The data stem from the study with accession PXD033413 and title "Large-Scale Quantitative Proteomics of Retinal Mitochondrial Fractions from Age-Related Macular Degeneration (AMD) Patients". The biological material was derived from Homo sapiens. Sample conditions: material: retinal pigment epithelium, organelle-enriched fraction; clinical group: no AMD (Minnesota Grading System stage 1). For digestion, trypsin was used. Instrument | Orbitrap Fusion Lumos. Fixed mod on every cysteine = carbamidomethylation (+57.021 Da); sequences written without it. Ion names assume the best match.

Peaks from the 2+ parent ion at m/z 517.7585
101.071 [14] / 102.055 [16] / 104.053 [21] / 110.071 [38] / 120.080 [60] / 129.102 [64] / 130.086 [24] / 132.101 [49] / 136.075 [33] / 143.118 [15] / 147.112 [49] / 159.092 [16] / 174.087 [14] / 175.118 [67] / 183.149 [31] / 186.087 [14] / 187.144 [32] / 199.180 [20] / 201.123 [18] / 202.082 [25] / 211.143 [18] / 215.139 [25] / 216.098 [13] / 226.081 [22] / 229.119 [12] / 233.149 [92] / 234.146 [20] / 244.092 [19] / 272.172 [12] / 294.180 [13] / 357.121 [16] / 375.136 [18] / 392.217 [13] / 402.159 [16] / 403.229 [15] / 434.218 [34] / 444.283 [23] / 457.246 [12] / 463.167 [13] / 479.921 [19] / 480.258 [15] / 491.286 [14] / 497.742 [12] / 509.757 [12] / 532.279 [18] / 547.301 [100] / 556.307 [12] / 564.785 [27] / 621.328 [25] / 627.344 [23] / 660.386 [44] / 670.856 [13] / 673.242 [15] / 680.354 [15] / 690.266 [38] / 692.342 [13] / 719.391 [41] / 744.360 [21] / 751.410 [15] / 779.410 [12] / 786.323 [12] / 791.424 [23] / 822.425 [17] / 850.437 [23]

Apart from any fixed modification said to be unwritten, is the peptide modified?
No reportable modification.

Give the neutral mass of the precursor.
It comes to 1033.502 Da, via (m/z − 1.00728) × 2.

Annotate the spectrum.
175.118 y(1), 434.218 y(3), 547.301 y(4), 660.386 y(5), 791.424 y(6), 244.092 b(2), 375.136 b(3), 226.081 b(2)-H2O, 357.121 b(3)-H2O, 102.055 a(1), 216.098 a(2), 101.071 imm Q, 104.053 imm M

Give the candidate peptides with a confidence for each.
ENMILQMR
Est. probability: 99%
Other contenders: n/a